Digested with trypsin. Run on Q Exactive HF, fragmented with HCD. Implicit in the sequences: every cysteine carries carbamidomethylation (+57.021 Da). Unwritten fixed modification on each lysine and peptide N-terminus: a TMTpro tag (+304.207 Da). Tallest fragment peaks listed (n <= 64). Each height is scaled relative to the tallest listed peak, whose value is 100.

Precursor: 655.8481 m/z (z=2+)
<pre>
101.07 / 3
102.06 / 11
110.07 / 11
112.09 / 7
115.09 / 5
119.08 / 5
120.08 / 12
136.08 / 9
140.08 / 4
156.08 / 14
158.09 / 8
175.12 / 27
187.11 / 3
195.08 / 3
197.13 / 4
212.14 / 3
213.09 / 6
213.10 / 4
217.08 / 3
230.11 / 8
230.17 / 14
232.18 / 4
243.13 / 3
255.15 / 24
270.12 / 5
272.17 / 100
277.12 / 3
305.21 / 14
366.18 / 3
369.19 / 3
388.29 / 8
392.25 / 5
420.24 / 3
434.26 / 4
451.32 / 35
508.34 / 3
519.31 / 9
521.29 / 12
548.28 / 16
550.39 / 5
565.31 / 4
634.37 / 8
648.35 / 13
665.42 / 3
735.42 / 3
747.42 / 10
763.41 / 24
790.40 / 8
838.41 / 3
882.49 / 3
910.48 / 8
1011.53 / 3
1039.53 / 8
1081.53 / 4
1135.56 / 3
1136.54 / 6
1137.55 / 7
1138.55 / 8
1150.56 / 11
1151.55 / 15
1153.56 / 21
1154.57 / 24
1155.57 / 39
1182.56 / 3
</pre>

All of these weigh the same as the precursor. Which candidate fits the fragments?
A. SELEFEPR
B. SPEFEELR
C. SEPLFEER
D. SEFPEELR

Answer A: SELEFEPR.

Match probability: 99%
Identified fragments: 102.06 (E immonium); 112.09 (R-NH3 immonium); 120.08 (F immonium); 158.09 (y(1)-NH3); 175.12 (y(1)); 255.15 (y(2)-NH3); 272.17 (y(2)); 305.21 (tag ion); 392.25 (b(1)); 521.29 (b(2)); 548.28 (y(4)); 634.37 (b(3)); 735.42 (a(4)); 763.41 (b(4)); 790.40 (y(6)); 882.49 (a(5)); 910.48 (b(5)); 1011.53 (a(6)); 1039.53 (b(6))